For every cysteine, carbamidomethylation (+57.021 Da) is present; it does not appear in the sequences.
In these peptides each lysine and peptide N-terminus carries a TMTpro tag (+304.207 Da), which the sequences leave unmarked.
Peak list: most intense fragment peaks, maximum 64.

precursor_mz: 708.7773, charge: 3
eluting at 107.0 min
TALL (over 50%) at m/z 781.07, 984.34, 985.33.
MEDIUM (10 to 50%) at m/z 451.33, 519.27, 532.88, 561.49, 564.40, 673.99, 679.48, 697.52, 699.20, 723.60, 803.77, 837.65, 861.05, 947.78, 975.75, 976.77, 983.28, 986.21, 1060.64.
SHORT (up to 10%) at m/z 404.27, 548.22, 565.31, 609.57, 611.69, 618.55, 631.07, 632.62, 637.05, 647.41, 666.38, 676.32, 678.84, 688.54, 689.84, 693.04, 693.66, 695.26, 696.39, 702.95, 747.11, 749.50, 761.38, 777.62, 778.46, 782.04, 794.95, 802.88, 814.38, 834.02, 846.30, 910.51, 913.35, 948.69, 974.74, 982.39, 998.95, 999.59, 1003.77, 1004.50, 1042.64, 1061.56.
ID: VDLKGPQVDIK
Probability: 0.99
Could also be: -
Modifications: only the fixed ones
Intensity explained: 39%
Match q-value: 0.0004
Protein: Protein AHNAK2 (AHNAK2, Q8IVF2)
Measured neutral mass: 2123.310 Da
Residues whose order the peaks leave open: P6-Q7
Assigned peaks: 781.07 -> b9^2+ | 803.77 -> y9^2+ | 564.40 -> y2 | 679.48 -> y3 | 532.88 -> b4^2+ | 723.60 -> b8^2+ | 673.99 -> b7^2+ | 519.27 -> b2 | 451.33 -> y1 | 561.49 -> b5^2+ | 837.65 -> b10^2+ | 1060.64 -> y7 | 861.05 -> y10^2+ | 761.38 -> y4-NH3 | 747.11 -> y8^2+ | 1042.64 -> y7-H2O | 778.46 -> y4 | 1061.56 -> y7 13C | 565.31 -> y2 13C | 404.27 -> b1

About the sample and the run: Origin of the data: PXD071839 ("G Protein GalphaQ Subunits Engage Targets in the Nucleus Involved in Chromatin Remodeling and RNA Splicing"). The specimen is from Homo sapiens. Sample conditions: strain: HEK293A; material: cells; extract: streptavidin pulldown of biotinylated proteins; multiplexed conditions: Galphaq(Q209L)-TurboID, Galphaq(wild type)-TurboID, TurboID-CaaX control. Protein cleavage by trypsin. The peptide ions were fragmented by CID; the mass spectrometer was Orbitrap Fusion. Expect fragment mass errors of up to 0.5 m/z.